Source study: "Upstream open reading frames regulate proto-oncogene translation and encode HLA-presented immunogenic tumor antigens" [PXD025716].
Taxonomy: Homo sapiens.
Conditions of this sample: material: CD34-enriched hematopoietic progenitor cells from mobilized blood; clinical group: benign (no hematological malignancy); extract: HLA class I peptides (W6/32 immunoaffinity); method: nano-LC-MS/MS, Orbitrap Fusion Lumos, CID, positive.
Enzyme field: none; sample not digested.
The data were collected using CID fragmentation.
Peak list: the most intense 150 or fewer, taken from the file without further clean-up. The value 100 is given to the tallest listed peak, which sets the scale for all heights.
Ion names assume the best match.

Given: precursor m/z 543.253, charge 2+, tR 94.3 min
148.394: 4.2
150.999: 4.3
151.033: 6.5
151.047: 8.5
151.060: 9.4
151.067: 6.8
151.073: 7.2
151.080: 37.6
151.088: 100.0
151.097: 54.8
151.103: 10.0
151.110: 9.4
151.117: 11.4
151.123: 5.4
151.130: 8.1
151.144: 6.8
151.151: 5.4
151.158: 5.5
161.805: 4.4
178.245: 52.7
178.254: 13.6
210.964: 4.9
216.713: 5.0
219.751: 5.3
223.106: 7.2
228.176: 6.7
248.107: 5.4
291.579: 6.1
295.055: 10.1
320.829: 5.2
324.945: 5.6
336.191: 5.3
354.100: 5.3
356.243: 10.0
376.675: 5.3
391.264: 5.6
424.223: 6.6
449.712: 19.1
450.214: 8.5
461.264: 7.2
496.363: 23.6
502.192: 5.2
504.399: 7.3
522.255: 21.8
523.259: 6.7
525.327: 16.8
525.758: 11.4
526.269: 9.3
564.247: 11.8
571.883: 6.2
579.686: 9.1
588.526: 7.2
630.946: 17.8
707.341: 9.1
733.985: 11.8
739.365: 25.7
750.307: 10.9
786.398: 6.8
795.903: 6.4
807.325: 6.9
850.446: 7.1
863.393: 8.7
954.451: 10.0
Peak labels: 223.106 y2 +GF; 336.191 y3 +I; 522.255 y5 +GE; 564.247 b5; 750.307 b7 +GE; 863.393 b8 +I; 523.259 y5 isotope
Candidate sequences:
#1 VFDMAGEIGF (90%)
PTMs: none
Cleavages seen: 3 of 9
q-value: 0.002
Protein: Antizyme inhibitor 1 (AZIN1, O14977)
Protein's organism: Homo sapiens
Neutral mass: 1084.491 Da
Order not shown by the fragments: V1-A5, G6-E7, G9-F10